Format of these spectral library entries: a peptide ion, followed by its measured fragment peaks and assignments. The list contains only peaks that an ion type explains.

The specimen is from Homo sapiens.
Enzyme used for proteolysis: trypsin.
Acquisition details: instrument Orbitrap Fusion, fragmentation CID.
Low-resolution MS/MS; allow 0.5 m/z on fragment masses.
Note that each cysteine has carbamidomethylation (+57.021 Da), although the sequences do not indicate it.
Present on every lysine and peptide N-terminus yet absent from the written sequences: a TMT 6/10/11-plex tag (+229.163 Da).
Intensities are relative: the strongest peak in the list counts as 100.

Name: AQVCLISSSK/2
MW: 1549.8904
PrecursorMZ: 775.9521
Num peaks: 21
273.3 8 a1
301.2 22 b1
376.3 24 y1
401.3 8 a2
429.3 53 b2
463.3 19 y2
528.4 36 b3
550.3 28 y3
619.4 10 y4-H2O
637.3 92 y4
660.3 14 a4
688.4 48 b4
689.6 10 b4 iso1
750.3 60 y5
751.5 12 y5 iso1
767.2 49 precursor-H2O^2
801.5 71 b5
863.3 31 y6
864.4 7 y6 iso1
914.7 81 b6
1023.5 100 y7
Reliability: very strong, 99%

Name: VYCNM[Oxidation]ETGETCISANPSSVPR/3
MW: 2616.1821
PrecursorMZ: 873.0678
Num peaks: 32
272.1 18 y2
371.2 4 y3
642.3 39 y6
643.3 13 y6 iso1
665.4 14 b9^2
715.9 17 b10^2
756.3 25 y7
757.3 10 y7 iso1
786.9 18 b11-H2O^2
788.4 4 y15^2
827.3 12 y8
828.3 6 y8 iso1
852.5 24 b12^2
887.0 10 b13-H2O^2
895.9 7 b13^2
913.3 3 b5
914.3 27 y9
915.3 16 y9 iso1
922.8 15 b14-H2O^2 or b14-NH3^2
988.6 17 b15^2
1080.6 12 b17^2
1164.7 100 b19-H2O^2
1173.5 11 b19^2
1329.3 10 b9
1330.4 9 b9 iso1
1430.6 5 b10
1431.6 4 b10 iso1
1703.8 4 b12
1704.8 7 y16
1705.7 3 y16 iso1
1975.7 6 b15
1976.8 3 b15 iso1
Reliability: very strong, 99%

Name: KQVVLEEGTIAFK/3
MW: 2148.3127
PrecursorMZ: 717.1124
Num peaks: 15
358.4 9 b2^2 or y1-H2O
376.3 100 y1
377.3 18 y1 iso1
408.0 25 b3^2
457.6 40 b4^2
523.4 69 y2
524.4 17 y2 iso1
578.8 83 b6^2
594.4 72 y3
595.4 29 y3 iso1
643.2 85 b7^2
707.3 28 y4
722.4 32 b9^2
778.7 65 b10^2
814.4 84 b11^2 or b3
Reliability: very strong, 99%